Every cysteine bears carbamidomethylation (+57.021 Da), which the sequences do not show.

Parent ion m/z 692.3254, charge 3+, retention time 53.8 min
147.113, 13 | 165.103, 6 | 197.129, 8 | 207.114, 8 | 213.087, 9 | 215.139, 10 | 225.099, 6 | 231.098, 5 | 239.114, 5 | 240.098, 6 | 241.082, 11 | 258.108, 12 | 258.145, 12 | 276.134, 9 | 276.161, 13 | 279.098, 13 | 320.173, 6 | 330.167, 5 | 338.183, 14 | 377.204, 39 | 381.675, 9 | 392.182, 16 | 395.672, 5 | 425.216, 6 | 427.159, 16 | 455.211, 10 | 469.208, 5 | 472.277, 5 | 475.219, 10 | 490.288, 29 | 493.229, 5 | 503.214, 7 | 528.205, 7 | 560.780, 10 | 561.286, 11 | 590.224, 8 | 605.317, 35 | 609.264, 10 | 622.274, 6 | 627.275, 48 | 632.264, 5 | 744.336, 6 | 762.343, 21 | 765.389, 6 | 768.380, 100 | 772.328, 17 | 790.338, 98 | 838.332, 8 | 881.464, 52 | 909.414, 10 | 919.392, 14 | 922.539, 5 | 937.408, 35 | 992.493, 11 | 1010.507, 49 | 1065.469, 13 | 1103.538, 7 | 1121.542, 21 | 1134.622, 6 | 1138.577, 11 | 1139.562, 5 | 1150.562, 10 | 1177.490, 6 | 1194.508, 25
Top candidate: VTHSSDYFQEIYDLTEK
Chance of being right: 99%
Runners-up: -
Elemental formula: C93H135N21O33
Calculated mass: 2073.9531 Da
Mass error: +0.6 ppm
Explained intensity: 85%
Bond coverage: 12 of 16
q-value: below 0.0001
From protein: glutamate--tRNA ligase (FUG_LOCUS542030, A0A4U9F0U5)
Organism: Gibberella zeae
Order taken from the database: V1-H3, S5-D6, T15-E16
Identified fragments: 147.113 [y1]; 197.129 [int. LT-H2O]; 213.087 [int. TE-H2O]; 215.139 [int. LT]; 225.099 [int. HS]; 231.098 [int. TE]; 239.114 [int. TH]; 240.098 [int. QE-H2O]; 258.108 [int. QE]; 258.145 [y2-H2O]; 276.134 [int. FQ]; 279.098 [int. DY]; 320.173 [b3-H2O]; 330.167 [int. DLT]; 338.183 [b3]; 377.204 [y3]; 392.182 [int. IYD]; 395.672 [b7²⁺]; 425.216 [b4]; 427.159 [int. HSSD]; 469.208 [b8²⁺]; 472.277 [y4-H2O]; 490.288 [y4]; 493.229 [int. YDLT]; 560.780 [y9-H2O²⁺]; 561.286 [y9-H2O²⁺ M+1]; 605.317 [y5]; 609.264 [b6-H2O]; 627.275 [b6]; 762.343 [a7]; 768.380 [y6]; 772.328 [b7-H2O]; 790.338 [b7]; 881.464 [y7]; 909.414 [a8]; 919.392 [b8-H2O]; 937.408 [b8]; 992.493 [y8-H2O]; 1010.507 [y8]; 1065.469 [b9]; 1121.542 [y9-NH3]; 1138.577 [y9]; 1177.490 [b10-NH3]; 1194.508 [b10]

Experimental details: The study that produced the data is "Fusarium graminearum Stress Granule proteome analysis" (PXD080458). Source organism: Fusarium graminearum. Sample details: extract: stress granule-enriched fraction. Proteins were digested with trypsin. The instrument used was Q Exactive.